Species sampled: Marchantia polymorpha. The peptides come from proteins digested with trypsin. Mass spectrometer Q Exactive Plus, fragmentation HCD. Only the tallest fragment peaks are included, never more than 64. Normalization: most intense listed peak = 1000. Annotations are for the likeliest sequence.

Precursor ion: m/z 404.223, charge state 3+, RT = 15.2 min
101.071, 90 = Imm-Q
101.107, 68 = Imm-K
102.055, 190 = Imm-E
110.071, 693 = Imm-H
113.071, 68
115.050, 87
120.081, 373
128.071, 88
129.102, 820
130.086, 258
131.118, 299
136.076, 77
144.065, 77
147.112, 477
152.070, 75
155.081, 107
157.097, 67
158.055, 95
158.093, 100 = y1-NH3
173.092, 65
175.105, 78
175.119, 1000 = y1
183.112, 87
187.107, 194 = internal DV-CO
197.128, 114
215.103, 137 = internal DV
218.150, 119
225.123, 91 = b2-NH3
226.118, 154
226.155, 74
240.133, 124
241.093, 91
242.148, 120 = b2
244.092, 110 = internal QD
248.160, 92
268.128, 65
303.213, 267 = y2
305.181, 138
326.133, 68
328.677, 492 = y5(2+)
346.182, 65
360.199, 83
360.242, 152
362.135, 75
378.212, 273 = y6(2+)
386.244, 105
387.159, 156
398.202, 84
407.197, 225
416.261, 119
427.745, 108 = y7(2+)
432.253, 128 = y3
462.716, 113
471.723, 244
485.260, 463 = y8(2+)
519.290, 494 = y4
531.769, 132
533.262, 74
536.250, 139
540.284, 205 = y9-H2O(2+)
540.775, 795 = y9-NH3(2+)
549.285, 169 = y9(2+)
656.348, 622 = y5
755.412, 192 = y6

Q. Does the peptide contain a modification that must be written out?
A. The answer is no.

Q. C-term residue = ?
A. The residue is arginine (R).

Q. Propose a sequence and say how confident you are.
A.
- LQDVVHSEKR: 0.99